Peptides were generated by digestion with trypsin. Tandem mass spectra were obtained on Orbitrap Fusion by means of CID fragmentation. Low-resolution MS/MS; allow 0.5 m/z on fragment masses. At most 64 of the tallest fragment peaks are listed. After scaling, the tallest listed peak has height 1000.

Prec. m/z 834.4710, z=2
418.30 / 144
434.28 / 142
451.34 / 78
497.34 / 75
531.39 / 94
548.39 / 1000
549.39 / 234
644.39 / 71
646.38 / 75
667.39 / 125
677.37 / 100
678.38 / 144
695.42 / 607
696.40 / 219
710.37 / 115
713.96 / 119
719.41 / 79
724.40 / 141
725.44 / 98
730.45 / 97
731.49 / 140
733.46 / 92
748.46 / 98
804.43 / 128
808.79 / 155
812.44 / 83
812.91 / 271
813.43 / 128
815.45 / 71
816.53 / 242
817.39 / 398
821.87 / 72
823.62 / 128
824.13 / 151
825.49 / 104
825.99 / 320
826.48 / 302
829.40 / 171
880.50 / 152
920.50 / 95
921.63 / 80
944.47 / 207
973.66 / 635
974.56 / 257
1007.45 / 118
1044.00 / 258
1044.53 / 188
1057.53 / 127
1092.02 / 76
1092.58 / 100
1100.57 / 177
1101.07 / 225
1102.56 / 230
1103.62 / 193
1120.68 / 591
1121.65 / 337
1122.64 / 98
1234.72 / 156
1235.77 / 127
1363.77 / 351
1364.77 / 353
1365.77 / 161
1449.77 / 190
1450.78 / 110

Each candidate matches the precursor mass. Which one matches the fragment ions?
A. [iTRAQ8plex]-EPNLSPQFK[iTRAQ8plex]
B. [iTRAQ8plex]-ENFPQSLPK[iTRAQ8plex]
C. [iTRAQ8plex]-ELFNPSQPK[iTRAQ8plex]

B fits best. Count the b and y ions that match: 5 for A, 10 for B and 8 for C.

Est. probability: 98%
What each peak is:
b1: 434.28
y1: 451.34
b2-17 or y2-17: 531.39
y2 or b2: 548.39
y3-17: 644.39
a3: 667.39
b3-18: 677.37
b3-17: 678.38
b3: 695.42
b3 M+1: 696.40
y4-17: 731.49
y4: 748.46
prec-18^2: 825.49
b5: 920.50
y6: 973.66
y6 M+1: 974.56
b6: 1007.45
y7: 1120.68
y7 M+1: 1121.65
y8: 1234.72
y8 M+1: 1235.77